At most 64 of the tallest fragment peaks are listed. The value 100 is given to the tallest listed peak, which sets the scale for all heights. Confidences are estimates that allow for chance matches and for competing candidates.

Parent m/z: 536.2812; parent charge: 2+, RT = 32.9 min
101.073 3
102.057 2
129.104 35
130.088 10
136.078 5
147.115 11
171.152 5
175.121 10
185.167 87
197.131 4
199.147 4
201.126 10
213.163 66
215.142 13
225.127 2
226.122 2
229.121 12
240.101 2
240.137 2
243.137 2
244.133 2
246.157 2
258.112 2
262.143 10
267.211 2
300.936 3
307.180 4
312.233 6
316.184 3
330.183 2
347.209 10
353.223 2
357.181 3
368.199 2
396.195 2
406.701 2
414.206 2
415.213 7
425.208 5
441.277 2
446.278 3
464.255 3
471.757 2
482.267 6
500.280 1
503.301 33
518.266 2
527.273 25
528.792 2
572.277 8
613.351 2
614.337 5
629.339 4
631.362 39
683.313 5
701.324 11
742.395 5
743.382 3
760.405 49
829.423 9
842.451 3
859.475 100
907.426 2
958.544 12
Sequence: ELKEFYDK
Est. probability: 99%
Calculated monoisotopic mass: 1070.5284 Da
Share of listed intensity explained: 26%
Backbone bonds with an ion: 7 of 7
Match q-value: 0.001
From protein: peptidylprolyl isomerase (BTBSAS_90081, A0A1D2KYS8)
Position in protein: 138-145
Taxon: Brochothrix thermosphacta
Measured neutral mass: 1070.548 Da
Residues the ladder does not order: none
Assigned peaks: 102.057 a1, 129.104 y1-H2O, 130.088 y1-NH3, 136.078 Imm-Y, 147.115 y1, 215.142 a2, 225.127 b2-H2O, 243.137 b2, 244.133 y2-H2O, 262.143 y2, 353.223 b3-H2O, 406.701 y6-NH3++, 415.213 y6++, 425.208 y3, 471.757 y7++, 482.267 b4-H2O, 500.280 b4, 527.273 precursor-H2O++, 572.277 y4, 629.339 b5-H2O, 683.313 y5-H2O, 701.324 y5, 829.423 y6, 907.426 b7-H2O
Probable co-eluting peptide: IVVEQGVTAR [z=2] - 175.121 y1, 213.163 b2, 246.157 y2, 312.233 b3, 347.209 y3, 441.277 b4, 446.278 y4, 503.301 y5, 631.362 y6, 760.405 y7, 859.475 y8, 958.544 y9

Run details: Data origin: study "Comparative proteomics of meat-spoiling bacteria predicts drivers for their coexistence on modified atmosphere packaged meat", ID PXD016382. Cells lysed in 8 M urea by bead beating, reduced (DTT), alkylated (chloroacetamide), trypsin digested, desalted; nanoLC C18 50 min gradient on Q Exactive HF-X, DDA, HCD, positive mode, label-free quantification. Sample details: material: bacterial cells; medium: meat simulation medium; time: exponential growth phase. Peptides were generated by digestion with trypsin. Precursors were fragmented using HCD; instrument: Q Exactive HF-X.